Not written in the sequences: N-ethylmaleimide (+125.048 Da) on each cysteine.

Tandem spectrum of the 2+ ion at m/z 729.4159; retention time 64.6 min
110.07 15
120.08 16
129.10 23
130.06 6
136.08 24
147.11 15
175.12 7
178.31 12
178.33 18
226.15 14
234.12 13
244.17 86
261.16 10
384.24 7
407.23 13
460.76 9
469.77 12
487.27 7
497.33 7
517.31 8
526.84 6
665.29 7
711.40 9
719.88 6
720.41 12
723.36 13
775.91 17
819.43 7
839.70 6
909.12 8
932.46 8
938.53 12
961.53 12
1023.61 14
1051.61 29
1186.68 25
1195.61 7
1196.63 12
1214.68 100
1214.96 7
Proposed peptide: LNRIPWASLYPK 99%
Formula: C70H108N18O16 | Backbone bonds with an ion: 6 of 11 | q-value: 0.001 | Order not fixed by the main ion series: L1-R3, P5-S8
Interpreted peaks:
- 129.10: y1-H2O
- 136.08: imm. Y
- 147.11: y1
- 226.15: y2-H2O
- 244.17: y2
- 384.24: b3
- 407.23: y3
- 460.76: b8-H2O^2+
- 469.77: b8^2+
- 497.33: b4
- 517.31: b9-H2O^2+
- 720.41: precursor-H2O^2+
- 938.53: b8
- 961.53: y8
- 1023.61: a9
- 1051.61: b9
- 1186.68: a10
- 1214.68: b10

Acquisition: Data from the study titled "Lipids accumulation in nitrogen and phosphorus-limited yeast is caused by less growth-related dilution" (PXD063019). The study covers Yarrowia lipolytica and Rhodotorula toruloides. Proteins were subjected to digestion with trypsin. These are HCD spectra.